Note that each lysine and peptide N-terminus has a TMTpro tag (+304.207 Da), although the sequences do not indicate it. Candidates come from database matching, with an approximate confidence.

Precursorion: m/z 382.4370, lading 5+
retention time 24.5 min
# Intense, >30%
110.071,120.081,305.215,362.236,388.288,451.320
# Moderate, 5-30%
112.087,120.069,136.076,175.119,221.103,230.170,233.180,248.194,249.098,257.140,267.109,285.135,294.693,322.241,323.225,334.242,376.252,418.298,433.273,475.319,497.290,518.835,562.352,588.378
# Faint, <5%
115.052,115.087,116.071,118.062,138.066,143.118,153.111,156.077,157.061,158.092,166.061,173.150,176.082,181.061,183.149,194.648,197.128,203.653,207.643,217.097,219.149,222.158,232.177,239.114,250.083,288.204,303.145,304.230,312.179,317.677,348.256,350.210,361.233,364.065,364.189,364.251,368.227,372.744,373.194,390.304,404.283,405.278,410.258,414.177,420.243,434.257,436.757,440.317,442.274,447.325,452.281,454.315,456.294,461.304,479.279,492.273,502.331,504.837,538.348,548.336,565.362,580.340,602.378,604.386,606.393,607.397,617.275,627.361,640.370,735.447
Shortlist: {"GLKEHFHK": "99%"}
Mods: only the fixed ones
Elemental formula: C70[13C]21H145N17[15N]6O20
Mass error: -4.0 ppm
Share of listed intensity explained: 50%
Cleavages seen: 7 of 7
Protein match: Exocyst complex component 7 (EXOC7, Q9UPT5)
Position in protein: 233-240
Interpreted peaks: 110.071: imm H, 305.215: tag ion, 120.081: imm F, 362.236: b1, 451.320: y1, 588.378: y2, 294.693: y2 2+, 518.835: b4 2+, 334.242: a1, 475.319: b2, 368.227: y3 2+, 447.325: a2, 492.273: y5-H2O 2+, 454.315: b3 2+, 436.757: y4 2+, 414.177: int(EHF), 735.447: y3

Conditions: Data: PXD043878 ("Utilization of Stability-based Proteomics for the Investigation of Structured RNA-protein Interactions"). Source species: Homo sapiens. LNCaP nuclear lysates treated with RNA ligands; SPROX, TPP or triple helix pulldown; iFASP digestion, TMT 16-plex labelling, offline C18 cleanup; LC-MS/MS on Orbitrap Exploris 480. Sample conditions: strain: LNCaP; material: nuclear lysate. Protease used: trypsin. Fragmentation was carried out by HCD, with Orbitrap Exploris 480 as the instrument.